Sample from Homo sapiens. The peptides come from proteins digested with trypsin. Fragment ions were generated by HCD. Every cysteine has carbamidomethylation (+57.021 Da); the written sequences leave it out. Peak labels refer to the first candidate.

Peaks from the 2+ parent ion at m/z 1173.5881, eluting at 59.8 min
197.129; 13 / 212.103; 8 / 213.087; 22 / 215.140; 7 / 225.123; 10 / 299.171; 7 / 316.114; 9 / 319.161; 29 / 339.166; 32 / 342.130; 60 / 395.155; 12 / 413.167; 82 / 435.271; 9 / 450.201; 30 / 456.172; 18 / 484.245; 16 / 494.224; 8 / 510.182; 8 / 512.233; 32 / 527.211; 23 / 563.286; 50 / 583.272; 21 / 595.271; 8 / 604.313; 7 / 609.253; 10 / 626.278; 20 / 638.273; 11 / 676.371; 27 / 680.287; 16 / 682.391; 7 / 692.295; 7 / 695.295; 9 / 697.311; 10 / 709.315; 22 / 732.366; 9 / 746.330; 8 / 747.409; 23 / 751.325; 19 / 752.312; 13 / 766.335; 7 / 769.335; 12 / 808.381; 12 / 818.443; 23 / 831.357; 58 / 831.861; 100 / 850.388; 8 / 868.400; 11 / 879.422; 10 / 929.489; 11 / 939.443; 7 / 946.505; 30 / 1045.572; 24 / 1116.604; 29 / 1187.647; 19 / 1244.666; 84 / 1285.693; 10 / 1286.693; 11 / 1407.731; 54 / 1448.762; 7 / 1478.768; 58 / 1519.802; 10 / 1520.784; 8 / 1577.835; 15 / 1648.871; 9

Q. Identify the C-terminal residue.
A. Residue: lysine (K).

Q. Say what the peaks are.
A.
212.103 → internal NP
213.087 → internal PD
215.140 → a2
225.123 → b2-H2O
299.171 → internal AVQ
316.114 → internal DEA
319.161 → y3
339.166 → b3-H2O
342.130 → internal PDE
413.167 → internal PDEA
450.201 → y4
456.172 → internal NPDE
512.233 → internal PDEAV
563.286 → y5
583.272 → internal PDEAVA
676.371 → y6
680.287 → b6-H2O
747.409 → y7
751.325 → b7-H2O
752.312 → b7-NH3
769.335 → b7
818.443 → y8
850.388 → b8-H2O
868.400 → b8
939.443 → b9
946.505 → y9
1045.572 → y10
1116.604 → y11
1187.647 → y12
1244.666 → y13
1407.731 → y14
1478.768 → y15
1577.835 → y16
1648.871 → y17

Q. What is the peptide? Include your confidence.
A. [Acetyl]-SINPDEAVAYGAAVQAAILMGDK (prob. 0.99)

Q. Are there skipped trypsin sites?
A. Missed sites: 0.

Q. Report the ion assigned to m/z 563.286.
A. m/z 563.286 is y5: the last 5 residues (LMGDK), charge 1+.

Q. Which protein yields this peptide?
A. Heat shock 70 kDa protein 1-like (HSPA1L, P34931), residues 364 to 386 (other genes whose proteins hold it: 2).